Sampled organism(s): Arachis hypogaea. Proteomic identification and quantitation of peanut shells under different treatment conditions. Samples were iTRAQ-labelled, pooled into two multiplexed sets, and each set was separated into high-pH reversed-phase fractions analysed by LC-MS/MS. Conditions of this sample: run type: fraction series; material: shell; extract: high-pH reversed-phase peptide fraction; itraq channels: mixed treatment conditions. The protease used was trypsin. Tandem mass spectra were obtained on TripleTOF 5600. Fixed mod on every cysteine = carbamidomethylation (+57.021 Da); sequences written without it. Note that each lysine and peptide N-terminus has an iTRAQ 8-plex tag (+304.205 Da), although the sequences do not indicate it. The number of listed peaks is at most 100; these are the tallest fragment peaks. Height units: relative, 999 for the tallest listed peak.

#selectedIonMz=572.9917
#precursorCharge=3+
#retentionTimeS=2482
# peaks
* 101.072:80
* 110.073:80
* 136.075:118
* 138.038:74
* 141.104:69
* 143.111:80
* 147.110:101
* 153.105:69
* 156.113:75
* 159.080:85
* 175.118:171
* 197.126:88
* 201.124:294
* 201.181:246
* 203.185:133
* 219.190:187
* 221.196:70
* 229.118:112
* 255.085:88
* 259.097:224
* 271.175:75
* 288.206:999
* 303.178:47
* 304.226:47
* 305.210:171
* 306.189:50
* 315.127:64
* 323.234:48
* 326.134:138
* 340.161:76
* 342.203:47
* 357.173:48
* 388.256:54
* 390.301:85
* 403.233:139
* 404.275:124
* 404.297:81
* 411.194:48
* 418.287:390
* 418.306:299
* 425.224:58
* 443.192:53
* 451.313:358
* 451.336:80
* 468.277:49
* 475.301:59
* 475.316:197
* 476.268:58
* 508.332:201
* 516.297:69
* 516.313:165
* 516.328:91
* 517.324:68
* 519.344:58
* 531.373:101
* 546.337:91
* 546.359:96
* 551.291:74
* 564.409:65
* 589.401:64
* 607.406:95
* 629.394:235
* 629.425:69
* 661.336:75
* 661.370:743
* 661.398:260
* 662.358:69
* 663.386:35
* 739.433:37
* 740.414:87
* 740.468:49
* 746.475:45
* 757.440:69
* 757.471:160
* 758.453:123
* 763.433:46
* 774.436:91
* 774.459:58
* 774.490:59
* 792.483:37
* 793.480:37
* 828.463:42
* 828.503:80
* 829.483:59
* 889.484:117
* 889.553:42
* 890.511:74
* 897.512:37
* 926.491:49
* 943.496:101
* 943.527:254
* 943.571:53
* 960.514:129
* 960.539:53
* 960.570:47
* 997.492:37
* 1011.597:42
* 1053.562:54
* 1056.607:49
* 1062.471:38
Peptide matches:
- LGADLN(deam)AQLLDIR - high
- LGADLNAQ(deam)LLDIR - very low
PTMs: deamidation on N6
Formula: C68[13C]7H129N20[15N]O24
Mass error: -11.2 ppm
Marked peaks, taking the likeliest candidate: 175.118 = y1 | 288.206 = y2 | 403.233 = y3 | 516.313 = y4 | 629.394 = y5 | 757.471 = y6 | 828.503 = y7 | 943.527 = y8 | 1056.607 = y9 | 475.316 = b2 | 546.359 = b3 | 661.370 = b4 | 774.459 = b5 | 889.484 = b6 | 960.539 = b7 | 271.175 = y2-NH3 | 739.433 = y6-H2O | 926.491 = y8-NH3 | 943.496 = b7-NH3 | 390.301 = a1 | 746.475 = a5 | 342.203 = int LLD | 101.072 = imm(Q)